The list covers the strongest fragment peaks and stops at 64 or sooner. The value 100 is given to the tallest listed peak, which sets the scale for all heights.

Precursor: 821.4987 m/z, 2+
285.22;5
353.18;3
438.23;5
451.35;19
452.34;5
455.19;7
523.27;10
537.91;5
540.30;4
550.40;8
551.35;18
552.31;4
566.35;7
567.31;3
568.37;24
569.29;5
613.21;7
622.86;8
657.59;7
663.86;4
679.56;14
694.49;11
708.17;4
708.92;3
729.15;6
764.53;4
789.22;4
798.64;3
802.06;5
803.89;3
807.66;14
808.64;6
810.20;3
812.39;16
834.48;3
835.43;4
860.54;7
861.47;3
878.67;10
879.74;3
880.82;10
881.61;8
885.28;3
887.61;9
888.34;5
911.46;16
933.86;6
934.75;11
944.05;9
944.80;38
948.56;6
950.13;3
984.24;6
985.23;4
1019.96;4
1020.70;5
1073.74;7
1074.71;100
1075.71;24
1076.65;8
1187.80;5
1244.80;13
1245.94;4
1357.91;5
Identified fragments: y1+ 451.35, y2+ 566.35, y3+ 694.49, y4+ 807.66, y5+ 878.67, y7+ 1074.71, y7++ 537.91, y8+ 1187.80, y9+ 1244.80, y10+ 1357.91, y10++ 679.56, y11++ 729.15, b3+ 285.22, b5+ 455.19, b6+ 568.37, b8+ 764.53, b9+ 835.43, b10+ 948.56, y5-H2O+ 860.54, b5-NH3+ 438.23, b6-H2O+ 550.40, b6-NH3+ 551.35, parent-H2O++ 812.39, y1+ M+1 452.34, b6-NH3+ M+1 552.31, y2+ M+1 567.31, b6+ M+1 569.29, y4+ M+1 808.64, y5+ M+1 879.74, y7+ M+1 1075.71, y9+ M+1 1245.94
Plausible peptides:
- NAVLGLPVALQDK[TMTpro], probability 0.99
Mass error: +2.6 ppm
Cleavages seen: 10 of 12
Source protein: A-kinase anchor protein 13 (AKAP13, Q12802)
Observed mass: 1640.983 Da

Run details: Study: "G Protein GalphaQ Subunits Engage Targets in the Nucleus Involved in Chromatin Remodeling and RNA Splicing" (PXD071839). This one is from Homo sapiens. Conditions of this sample: strain: HEK293A; material: cells; extract: streptavidin pulldown of biotinylated proteins; multiplexed conditions: Galphaq(Q209L)-TurboID, Galphaq(wild type)-TurboID, TurboID-CaaX control. The digestion used trypsin. MS2 spectra: CID, acquired on Orbitrap Fusion. Fragment m/z values are accurate only to about 0.5.